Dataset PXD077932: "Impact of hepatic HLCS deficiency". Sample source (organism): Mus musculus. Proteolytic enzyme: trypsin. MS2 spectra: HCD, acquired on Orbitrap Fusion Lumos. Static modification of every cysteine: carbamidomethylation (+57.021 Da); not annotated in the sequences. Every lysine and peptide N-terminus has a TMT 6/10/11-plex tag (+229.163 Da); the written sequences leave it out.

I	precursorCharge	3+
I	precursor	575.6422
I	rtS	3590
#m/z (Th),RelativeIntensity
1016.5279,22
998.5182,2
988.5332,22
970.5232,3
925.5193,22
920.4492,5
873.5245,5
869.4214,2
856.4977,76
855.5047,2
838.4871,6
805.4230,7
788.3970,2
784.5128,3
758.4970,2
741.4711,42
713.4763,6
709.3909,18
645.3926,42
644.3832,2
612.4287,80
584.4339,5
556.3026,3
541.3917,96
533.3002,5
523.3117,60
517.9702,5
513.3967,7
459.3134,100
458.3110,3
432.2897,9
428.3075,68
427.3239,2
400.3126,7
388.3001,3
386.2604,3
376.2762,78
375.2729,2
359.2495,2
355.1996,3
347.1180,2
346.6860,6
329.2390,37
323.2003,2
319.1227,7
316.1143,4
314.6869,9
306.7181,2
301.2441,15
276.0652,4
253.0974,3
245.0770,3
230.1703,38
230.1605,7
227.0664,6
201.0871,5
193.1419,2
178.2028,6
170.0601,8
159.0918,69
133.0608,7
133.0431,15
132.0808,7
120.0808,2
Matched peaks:
459.31  y2-CH4SO
541.39  b3
612.43  b4
376.28  y1
856.50  b6
159.09  immonium W
428.31  b2
523.31  y2
741.47  b5
645.39  y3-CH4SO
230.17  whole tag
329.24  b1
988.53  a7
1016.53  b7
709.39  y3
133.04  immonium C(cam)
301.24  a1
319.12  CW-CO internal
805.42  y4-CH4SO
513.40  a3
400.31  a2
713.48  a5
346.69  y3-NH3++
227.07  ED-H2O internal
838.49  b6-H2O
201.09  AE internal
584.43  a4
920.45  y5-CH4SO
276.07  DC internal
316.11  AED internal
245.08  ED internal
355.20  y3++
869.42  y4
998.52  b7-H2O
359.25  y1-NH3
347.12  CW internal
323.20  y3-CH4SO++
Match: VVLAEDCWM[Oxidation]K (99%)
Precursor error: +0.3 ppm; Bonds covered: 9 of 9; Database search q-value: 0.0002; Observed mass: 1723.905 Da